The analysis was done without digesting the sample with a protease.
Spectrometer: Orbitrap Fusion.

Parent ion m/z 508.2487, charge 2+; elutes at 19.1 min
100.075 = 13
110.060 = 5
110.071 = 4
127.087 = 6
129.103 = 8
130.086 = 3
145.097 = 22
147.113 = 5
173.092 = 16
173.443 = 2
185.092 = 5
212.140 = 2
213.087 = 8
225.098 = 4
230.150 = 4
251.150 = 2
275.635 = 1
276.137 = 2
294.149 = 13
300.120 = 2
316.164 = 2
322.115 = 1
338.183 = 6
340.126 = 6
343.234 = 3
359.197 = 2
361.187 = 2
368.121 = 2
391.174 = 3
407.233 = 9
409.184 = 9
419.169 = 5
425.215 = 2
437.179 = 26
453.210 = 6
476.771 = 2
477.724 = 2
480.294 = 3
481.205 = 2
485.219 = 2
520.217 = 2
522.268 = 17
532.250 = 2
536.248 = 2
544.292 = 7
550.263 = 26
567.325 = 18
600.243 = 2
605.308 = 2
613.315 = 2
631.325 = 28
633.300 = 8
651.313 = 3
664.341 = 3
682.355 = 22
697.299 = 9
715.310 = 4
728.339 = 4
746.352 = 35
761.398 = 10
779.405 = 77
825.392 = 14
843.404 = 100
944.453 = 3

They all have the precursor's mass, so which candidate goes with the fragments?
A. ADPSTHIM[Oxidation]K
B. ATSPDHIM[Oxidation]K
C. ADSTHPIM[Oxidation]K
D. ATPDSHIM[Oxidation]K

Result: D, ATPDSHIM[Oxidation]K. Ion matches (b and y): 5 for A, 7 for B, 4 for C and 10 for D.

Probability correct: 99%
Assignments: 147.113 = y1; 294.149 = y2; 407.233 = y3; 544.292 = y4; 631.325 = y5; 316.164 = y5(2+); 746.352 = y6; 843.404 = y7; 944.453 = y8; 173.092 = b2; 129.103 = y1-H2O; 130.086 = y1-NH3; 230.150 = y2-CH4SO; 276.137 = y2-H2O; 343.234 = y3-CH4SO; 480.294 = y4-CH4SO; 567.325 = y5-CH4SO; 613.315 = y5-H2O; 682.355 = y6-CH4SO; 728.339 = y6-H2O; 779.405 = y7-CH4SO; 825.392 = y7-H2O; 145.097 = a2; 185.092 = PD-CO internal; 213.087 = PD internal; 225.098 = SH internal; 251.150 = HI internal; 300.120 = PDS internal; 322.115 = DSH-H2O internal; 338.183 = SHI internal; 340.126 = DSH internal; 437.179 = PDSH internal; 453.210 = DSHI internal; 485.219 = SHIM[Oxidation] internal; 550.263 = PDSHI internal; 697.299 = PDSHIM[Oxidation] internal; 110.071 = H immonium